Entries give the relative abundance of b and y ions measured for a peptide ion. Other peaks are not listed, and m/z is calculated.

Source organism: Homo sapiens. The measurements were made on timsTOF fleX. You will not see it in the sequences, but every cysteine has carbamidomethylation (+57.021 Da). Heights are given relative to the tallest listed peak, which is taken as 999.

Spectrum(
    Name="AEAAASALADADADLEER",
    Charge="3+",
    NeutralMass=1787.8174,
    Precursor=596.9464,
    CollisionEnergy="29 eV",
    msms=[(304.1616,670,"y2"),(343.1612,239,"b4"),(433.2041,658,"y3"),(546.2882,432,"y4"),(572.2675,999,"b7"),(661.3151,947,"y5"),(685.3515,348,"b8"),(732.3522,670,"y6"),(847.3792,271,"y7"),(871.4156,342,"b10"),(918.4163,541,"y8"),(1033.4432,561,"y9"),(1104.4803,406,"y10")]
)

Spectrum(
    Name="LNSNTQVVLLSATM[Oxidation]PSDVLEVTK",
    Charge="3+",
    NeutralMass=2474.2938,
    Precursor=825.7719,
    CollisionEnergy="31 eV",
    msms=[(476.2715,638,"y4"),(494.2715,749,"y9++"),(567.7892,786,"y10++"),(589.3555,102,"y5"),(618.3130,999,"y11++"),(653.8316,768,"y12++"),(658.3155,537,"b6"),(697.3476,92,"y13++"),(753.8896,703,"y14++"),(810.4316,934,"y15++"),(856.4523,462,"b8"),(859.9659,796,"y16++"),(969.5364,453,"b9"),(987.5357,684,"y9"),(1081.0747,444,"y20++"),(1082.6205,250,"b10"),(1134.5710,92,"y10"),(1169.6525,472,"b11"),(1235.6188,314,"y11"),(1240.6896,278,"b12")]
)

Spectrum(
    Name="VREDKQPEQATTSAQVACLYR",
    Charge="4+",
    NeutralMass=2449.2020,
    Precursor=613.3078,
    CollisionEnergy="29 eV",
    msms=[(611.2970,971,"y4"),(682.3341,607,"y5"),(692.3468,924,"b12++"),(735.8628,710,"b13++"),(756.3999,840,"b6"),(771.3813,700,"b14++"),(781.4025,738,"y6"),(835.4106,999,"b15++"),(909.4611,448,"y7")]
)

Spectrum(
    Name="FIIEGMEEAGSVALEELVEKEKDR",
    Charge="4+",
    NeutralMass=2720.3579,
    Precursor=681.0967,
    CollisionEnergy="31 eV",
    msms=[(261.1598,71,"b2"),(338.1928,77,"y5++"),(374.2438,85,"b3"),(402.7141,61,"y6++"),(418.2408,23,"y3"),(452.2484,57,"y7++"),(503.2864,118,"b4"),(508.7904,63,"y8++"),(547.2834,181,"y4"),(560.3079,86,"b5"),(573.3117,55,"y9++"),(637.8329,365,"y10++"),(675.3784,94,"y5"),(691.3484,390,"b6"),(694.3750,508,"y11++"),(729.8936,999,"y12++"),(779.4278,301,"y13++"),(804.4210,228,"y6"),(820.3909,258,"b7"),(822.9438,256,"y14++"),(851.4545,765,"y15++"),(886.9731,405,"y16++"),(903.4894,82,"y7"),(949.4335,588,"b8"),(951.4944,234,"y17++"),(1016.0157,55,"y18++"),(1016.5735,49,"y8"),(1020.4706,48,"b9"),(1077.4921,107,"b10"),(1081.5359,72,"y19++"),(1110.0466,159,"y20++"),(1145.6161,23,"y9"),(1164.5242,28,"b11"),(1174.5680,44,"y21++"),(1263.5925,70,"b12"),(1274.6587,46,"y10"),(1334.6296,75,"b13"),(1387.7427,55,"y11"),(1458.7799,57,"y12")]
)

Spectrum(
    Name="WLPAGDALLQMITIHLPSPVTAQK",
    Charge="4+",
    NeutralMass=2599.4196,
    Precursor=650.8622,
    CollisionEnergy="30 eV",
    msms=[(300.1707,592,"b2"),(447.2562,291,"y4"),(468.2605,227,"b4"),(525.2820,815,"b5"),(539.3062,523,"y10++"),(595.8482,416,"y11++"),(640.3090,274,"b6"),(643.3774,270,"y6"),(646.3721,214,"y12++"),(702.9141,347,"y13++"),(711.3461,626,"b7"),(730.4094,133,"y7"),(768.4343,999,"y14++"),(824.4301,390,"b8"),(827.4622,317,"y8"),(832.4636,948,"y15++"),(887.4896,133,"b16++"),(889.0057,334,"y16++"),(937.5142,240,"b9"),(940.5462,214,"y9"),(945.5477,403,"y17++"),(979.5320,304,"b18++"),(1065.5728,214,"b10"),(1067.0905,257,"y20++"),(1077.5927,176,"b20++"),(1077.6051,219,"y10"),(1102.6090,330,"y21++"),(1190.6892,450,"y11"),(1291.7368,103,"y12")]
)

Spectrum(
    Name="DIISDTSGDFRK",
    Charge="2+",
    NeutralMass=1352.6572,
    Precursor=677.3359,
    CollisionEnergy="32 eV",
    msms=[(342.2024,460,"b3"),(429.2344,598,"b4"),(622.3307,321,"y5"),(709.3628,445,"y6"),(810.4105,503,"y7"),(925.4374,394,"y8"),(1012.4694,999,"y9"),(1125.5535,241,"y10")]
)

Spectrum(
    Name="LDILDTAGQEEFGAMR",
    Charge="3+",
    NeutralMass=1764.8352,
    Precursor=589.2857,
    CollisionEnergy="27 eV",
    msms=[(229.1183,500,"b2"),(342.2024,364,"b3"),(434.2180,525,"y4"),(484.2188,258,"y8++"),(570.3134,224,"b5"),(581.2864,999,"y5"),(598.7719,203,"y11++"),(656.2853,224,"y12++"),(671.3610,288,"b6"),(710.3290,880,"y6"),(712.8274,381,"y13++"),(742.3981,415,"b7"),(839.3716,500,"y7"),(927.4782,457,"b9"),(967.4302,148,"y8"),(1024.4517,212,"y9"),(1056.5208,267,"b10"),(1095.4888,47,"y10"),(1185.5634,140,"b11"),(1311.5634,262,"y12")]
)

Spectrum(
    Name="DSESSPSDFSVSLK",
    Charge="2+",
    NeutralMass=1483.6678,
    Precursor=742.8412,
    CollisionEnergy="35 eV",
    msms=[(332.1088,397,"b3"),(419.1409,385,"b4"),(506.1729,209,"b5"),(680.3978,295,"y6"),(795.4247,201,"y7"),(882.4567,45,"y8"),(979.5095,999,"y9"),(1066.5415,328,"y10"),(1153.5735,323,"y11"),(1282.6161,41,"y12")]
)

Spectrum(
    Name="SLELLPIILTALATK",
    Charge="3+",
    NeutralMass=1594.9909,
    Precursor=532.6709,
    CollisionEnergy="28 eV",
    msms=[(330.1660,560,"b3"),(432.2816,140,"y4"),(443.2500,67,"b4"),(503.3188,329,"y5"),(556.3341,329,"b5"),(604.3665,999,"y6"),(653.3868,274,"b6"),(717.4505,390,"y7"),(766.4709,91,"b7"),(830.5346,408,"y8"),(943.6187,360,"y9"),(1040.6714,493,"y10")]
)

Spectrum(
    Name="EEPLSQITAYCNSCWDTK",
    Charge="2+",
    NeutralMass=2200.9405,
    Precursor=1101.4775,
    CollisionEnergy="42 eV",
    msms=[(684.3199,715,"b6"),(796.3294,259,"y6"),(797.4039,999,"b7"),(898.4517,851,"b8"),(910.3723,542,"y7"),(1233.4663,123,"y9"),(1304.5034,493,"y10"),(1405.5511,123,"y11")]
)